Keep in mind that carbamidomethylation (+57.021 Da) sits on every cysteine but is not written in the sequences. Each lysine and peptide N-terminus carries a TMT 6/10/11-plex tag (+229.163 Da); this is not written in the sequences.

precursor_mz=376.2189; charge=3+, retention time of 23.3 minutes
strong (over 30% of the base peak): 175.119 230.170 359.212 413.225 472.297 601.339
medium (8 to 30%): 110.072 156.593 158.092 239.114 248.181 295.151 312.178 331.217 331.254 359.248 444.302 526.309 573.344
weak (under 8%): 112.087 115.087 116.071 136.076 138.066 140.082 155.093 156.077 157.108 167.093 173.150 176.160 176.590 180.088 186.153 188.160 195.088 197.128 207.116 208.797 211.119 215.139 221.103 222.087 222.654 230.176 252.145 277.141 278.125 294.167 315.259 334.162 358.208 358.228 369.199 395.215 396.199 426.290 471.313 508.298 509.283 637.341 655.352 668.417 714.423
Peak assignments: y1 +R at 175.119 | y2 +H at 312.178 | y2²⁺ at 156.593 | y3 +T at 413.225 | y3²⁺ at 207.116 | y4 +L at 526.309 | y5 +E at 655.352 | b1 +E at 359.212 | b2 +I at 472.297 | b3 +E at 601.339 | b4 +L at 714.423 | y1-H2O at 157.108 | y1-NH3 at 158.092 | y2-H2O at 294.167 | y2-NH3 at 295.151 | y3-H2O at 395.215 | y3-NH3 at 396.199 | y4-H2O at 508.298 | y4-NH3 at 509.283 | y5-H2O at 637.341 | a1 at 331.217 | a2 at 444.302 | a3 at 573.344 | internal-LT-H2O at 197.128 | internal-TH-CO at 211.119 | internal-LT at 215.139 | internal-TH-H2O at 221.103 | internal-TH at 239.114 | imm H at 110.072 | imm R-NH3 at 112.087 | intact tag at 230.170
Sequences that fit: {"EIELTHR": 0.99}
Modified residues: only the fixed ones | Chemical formula: C46[13C]4H84N13[15N]O15 | Error: +0.3 ppm | Intensity explained: 82% | Backbone bonds with an ion: 6 of 6 | Residues whose order the peaks leave open: none

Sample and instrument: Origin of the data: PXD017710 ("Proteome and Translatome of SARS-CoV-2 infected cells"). Biological source: Homo sapiens. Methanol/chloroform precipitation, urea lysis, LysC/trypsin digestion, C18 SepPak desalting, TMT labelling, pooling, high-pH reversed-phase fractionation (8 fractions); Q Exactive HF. Protein digestion was performed with trypsin. MS/MS on Q Exactive HF, fragmentation by HCD.